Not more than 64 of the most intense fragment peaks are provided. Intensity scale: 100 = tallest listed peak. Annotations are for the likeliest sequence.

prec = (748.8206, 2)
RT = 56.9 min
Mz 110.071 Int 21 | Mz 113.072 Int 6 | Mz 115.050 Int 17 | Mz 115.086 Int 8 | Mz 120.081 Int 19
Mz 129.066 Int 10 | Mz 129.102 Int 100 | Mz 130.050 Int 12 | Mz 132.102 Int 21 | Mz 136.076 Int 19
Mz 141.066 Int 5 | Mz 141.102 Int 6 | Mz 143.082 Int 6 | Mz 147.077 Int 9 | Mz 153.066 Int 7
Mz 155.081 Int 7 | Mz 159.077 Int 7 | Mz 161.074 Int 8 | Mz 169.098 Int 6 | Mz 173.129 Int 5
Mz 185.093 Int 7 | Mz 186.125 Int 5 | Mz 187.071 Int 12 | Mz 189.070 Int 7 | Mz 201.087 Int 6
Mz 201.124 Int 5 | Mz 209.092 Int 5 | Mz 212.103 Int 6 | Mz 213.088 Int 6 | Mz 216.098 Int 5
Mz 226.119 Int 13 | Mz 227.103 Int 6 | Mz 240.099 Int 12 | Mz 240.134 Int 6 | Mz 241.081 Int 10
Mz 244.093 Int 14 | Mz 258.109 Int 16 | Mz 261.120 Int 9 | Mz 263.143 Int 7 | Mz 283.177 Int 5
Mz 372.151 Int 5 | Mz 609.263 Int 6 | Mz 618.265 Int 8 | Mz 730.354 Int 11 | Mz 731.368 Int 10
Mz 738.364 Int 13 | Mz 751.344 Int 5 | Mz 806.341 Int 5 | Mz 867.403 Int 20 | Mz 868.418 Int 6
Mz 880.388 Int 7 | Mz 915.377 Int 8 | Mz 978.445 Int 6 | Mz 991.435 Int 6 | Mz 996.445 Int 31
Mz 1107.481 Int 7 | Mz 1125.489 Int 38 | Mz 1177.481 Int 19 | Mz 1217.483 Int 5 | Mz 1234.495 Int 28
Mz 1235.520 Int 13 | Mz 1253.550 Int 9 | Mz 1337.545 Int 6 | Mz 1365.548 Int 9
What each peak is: 132.102 (y(1)) | 263.143 (y(2)) | 738.364 (y(6)) | 867.403 (y(7)) | 996.445 (y(8)) | 1125.489 (y(9)) | 1253.550 (y(10)) | 115.050 (b(2)) | 244.093 (b(3)) | 372.151 (b(4)) | 915.377 (b(8)) | 1177.481 (b(10)) | 1234.495 (b(11)) | 1365.548 (b(12)) | 1107.481 (y(9)-18) | 1217.483 (b(11)-17) | 216.098 (a(3)) | 1337.545 (a(12)) | 159.077 (int(GE-28)) | 161.074 (int(GM-28)) | 187.071 (int(GE)) | 189.070 (int(GM)) | 240.099 (int(EQ-18)) | 258.109 (int(EQ)) | 120.081 (immonium F)
Possible sequences:
* GGEQEEERFDGML (0.99)
Monoisotopic mass: 1495.6249 Da; Bond coverage: 10 of 12; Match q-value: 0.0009; Organism: Homo sapiens; Measured neutral mass: 1495.627 Da

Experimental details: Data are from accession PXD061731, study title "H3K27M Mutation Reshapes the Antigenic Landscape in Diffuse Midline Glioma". The sample derives from Homo sapiens. No digest: the peptides were measured without adding a protease. Spectra were recorded on Orbitrap Exploris 480 using HCD fragmentation.